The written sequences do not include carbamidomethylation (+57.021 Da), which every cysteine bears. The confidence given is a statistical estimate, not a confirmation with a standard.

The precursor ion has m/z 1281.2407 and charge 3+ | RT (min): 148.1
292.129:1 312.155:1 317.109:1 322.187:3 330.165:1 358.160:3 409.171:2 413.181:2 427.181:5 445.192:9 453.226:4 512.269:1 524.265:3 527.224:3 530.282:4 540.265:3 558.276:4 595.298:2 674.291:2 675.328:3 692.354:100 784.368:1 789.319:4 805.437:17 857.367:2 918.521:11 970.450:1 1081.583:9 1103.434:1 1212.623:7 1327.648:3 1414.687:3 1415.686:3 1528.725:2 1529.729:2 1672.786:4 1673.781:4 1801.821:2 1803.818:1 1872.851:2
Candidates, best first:
#1 SIEDLPEWNFDGSSTYQAEGSNSDMYLIPAAMFR (99%)
Modifications: none | Share of listed intensity explained: 97% | Cleavages seen: 20 of 33 | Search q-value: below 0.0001 | Protein: Glutamine synthetase (glula, A0A8C4GEC9) | Organism: Dicentrarchus labrax
Peak identities: 322.187 y2 | 453.226 y3 | 524.265 y4 | 595.298 y5 | 692.354 y6 | 805.437 y7 | 918.521 y8 | 1081.583 y9 | 1212.623 y10 | 1327.648 y11 | 1414.687 y12 | 1528.725 y13 | 1672.786 y15 | 1801.821 y16 | 1872.851 y17 | 330.165 b3 | 445.192 b4 | 558.276 b5 | 784.368 b7 | 970.450 b8 | 675.328 y6-NH3 | 312.155 b3-H2O | 427.181 b4-H2O | 540.265 b5-H2O | 530.282 a5 | 292.129 YQ internal | 317.109 NSD internal | 358.160 IED internal | 413.181 PEW internal | 527.224 PEWN internal | 674.291 PEWNF internal | 789.319 PEWNFD internal | 1415.686 y12 M+1 | 1529.729 y13 M+1 | 1673.781 y15 M+1

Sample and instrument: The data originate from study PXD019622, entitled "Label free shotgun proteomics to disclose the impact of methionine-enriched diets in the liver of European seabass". Sample: Dicentrarchus labrax. Sample details: material: liver; time: 85 days of feeding. Cleavage enzyme: trypsin. The instrument was Q Exactive.